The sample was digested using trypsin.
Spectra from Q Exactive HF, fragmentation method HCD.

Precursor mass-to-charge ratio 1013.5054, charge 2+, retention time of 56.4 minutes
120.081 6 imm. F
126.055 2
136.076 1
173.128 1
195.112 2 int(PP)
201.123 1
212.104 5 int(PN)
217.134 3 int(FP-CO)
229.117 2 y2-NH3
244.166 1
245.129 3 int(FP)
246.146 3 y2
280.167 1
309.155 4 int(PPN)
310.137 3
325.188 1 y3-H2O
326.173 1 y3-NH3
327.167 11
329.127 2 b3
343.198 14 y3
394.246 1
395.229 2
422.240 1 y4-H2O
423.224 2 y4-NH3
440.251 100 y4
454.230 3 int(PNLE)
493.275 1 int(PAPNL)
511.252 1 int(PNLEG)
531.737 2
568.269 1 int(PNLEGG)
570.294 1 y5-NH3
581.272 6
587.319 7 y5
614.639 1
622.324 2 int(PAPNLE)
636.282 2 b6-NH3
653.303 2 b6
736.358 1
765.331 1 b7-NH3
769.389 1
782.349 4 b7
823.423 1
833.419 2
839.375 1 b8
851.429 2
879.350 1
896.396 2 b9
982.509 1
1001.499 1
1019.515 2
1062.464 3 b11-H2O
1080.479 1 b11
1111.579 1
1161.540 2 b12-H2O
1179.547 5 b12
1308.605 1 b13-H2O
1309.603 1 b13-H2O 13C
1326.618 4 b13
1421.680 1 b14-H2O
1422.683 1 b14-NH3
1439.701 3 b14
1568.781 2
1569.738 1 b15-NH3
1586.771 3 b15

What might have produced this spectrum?
C(+57.02)PAPNLEGGPSVFIFPPNI
Est. probability: 99%

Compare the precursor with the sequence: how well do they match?
The calculated m/z comes out at 1013.5088, for an error of -3.3 ppm.

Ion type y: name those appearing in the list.
y2, y3, y4 and y5.

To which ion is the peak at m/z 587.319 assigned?
The peak at m/z 587.319 is the ion y5, which here means the last 5 residues (FPPNI), charge 1+.